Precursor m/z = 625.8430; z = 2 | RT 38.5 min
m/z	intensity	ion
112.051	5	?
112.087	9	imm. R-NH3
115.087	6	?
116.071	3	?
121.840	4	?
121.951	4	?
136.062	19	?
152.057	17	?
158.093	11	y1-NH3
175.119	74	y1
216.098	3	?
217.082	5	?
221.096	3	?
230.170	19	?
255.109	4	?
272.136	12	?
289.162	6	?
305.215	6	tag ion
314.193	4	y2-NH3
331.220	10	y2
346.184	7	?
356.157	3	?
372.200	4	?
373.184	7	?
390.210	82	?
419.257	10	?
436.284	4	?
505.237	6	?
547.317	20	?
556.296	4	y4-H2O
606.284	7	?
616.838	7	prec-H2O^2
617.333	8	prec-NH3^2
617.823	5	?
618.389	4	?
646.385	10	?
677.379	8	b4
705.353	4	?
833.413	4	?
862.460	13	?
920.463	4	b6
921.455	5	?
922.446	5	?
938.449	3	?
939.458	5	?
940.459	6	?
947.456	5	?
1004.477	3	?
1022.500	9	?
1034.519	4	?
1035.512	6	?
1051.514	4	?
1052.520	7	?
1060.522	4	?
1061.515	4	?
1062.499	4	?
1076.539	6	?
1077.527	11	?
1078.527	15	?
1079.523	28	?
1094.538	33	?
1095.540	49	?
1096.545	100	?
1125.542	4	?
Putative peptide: (tmtpro)-GSLDQDRR [90%]
Modified residues: a TMTpro tag on the N-terminus
Monoisotopic mass: 1249.6700 Da
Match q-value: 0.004
From protein: Glutathione synthetase (GSS, P48637)
Protein's organism: Homo sapiens
Order not shown by the fragments: G1-D4, Q5-D6

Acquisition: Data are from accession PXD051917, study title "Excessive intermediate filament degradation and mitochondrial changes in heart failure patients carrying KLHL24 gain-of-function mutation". The material is from Homo sapiens. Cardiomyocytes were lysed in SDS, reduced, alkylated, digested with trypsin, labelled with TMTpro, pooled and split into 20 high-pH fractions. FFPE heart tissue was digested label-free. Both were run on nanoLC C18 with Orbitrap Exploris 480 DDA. Peptides were generated by digestion with trypsin. How were the spectra acquired? On Orbitrap Exploris 480, using HCD.